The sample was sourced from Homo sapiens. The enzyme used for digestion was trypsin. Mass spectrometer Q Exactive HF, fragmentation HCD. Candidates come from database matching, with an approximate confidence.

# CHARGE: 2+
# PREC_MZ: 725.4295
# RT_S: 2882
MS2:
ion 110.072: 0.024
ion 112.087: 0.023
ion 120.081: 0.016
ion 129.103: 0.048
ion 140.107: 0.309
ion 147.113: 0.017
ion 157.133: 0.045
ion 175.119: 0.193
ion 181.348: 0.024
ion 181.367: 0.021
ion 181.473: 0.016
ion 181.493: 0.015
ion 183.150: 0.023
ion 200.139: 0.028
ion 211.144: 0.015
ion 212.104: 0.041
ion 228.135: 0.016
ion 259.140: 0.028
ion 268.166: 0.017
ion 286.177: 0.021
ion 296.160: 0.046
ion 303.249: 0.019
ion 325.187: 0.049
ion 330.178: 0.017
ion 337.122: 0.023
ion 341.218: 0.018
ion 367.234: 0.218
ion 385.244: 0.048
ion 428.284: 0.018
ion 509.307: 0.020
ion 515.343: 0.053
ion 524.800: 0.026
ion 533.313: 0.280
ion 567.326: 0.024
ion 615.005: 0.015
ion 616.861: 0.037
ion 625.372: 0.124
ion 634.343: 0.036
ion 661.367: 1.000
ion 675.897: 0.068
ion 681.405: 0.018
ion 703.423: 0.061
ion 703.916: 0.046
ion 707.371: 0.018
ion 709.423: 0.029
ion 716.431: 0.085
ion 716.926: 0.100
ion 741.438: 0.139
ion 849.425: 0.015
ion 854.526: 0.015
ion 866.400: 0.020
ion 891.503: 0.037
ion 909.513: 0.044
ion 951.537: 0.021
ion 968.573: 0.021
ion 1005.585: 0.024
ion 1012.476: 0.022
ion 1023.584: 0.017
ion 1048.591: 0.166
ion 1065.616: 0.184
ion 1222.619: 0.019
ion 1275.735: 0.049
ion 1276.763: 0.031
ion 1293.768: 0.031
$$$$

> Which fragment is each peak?
y1	175.12
y4	515.34
y6	741.44
y7	854.53
y8	968.57
y9	1065.62
y9 2+	533.31
y10 2+	625.37
y11 2+	675.90
b3	385.24
b6	709.42
b11	1275.74
y8-NH3	951.54
y9-NH3	1048.59
y9-NH3 2+	524.80
y10-NH3 2+	616.86
b3-H2O	367.23
p-H2O 2+	716.43
int IP-CO	183.15
int NI-CO	200.14
int IP	211.14
int PN	212.10
int NI	228.14
int TK(prop)-H2O	268.17
int TK(prop)	286.18
int PNI	325.19
int K(prop)PNI	509.31
int PEAIR	567.33
immonium R-NH3	112.09

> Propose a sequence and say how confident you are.
VTK(prop)PNIPEAIRR
Reliability: 90%

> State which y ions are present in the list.
y1, y4, y6, y7, y8, y9, y10 and y11.

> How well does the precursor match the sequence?
Calc. m/z 725.4305, error -1.3 ppm.

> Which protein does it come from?
Erlin-2 (ERLIN2, O94905), residues 170 to 181.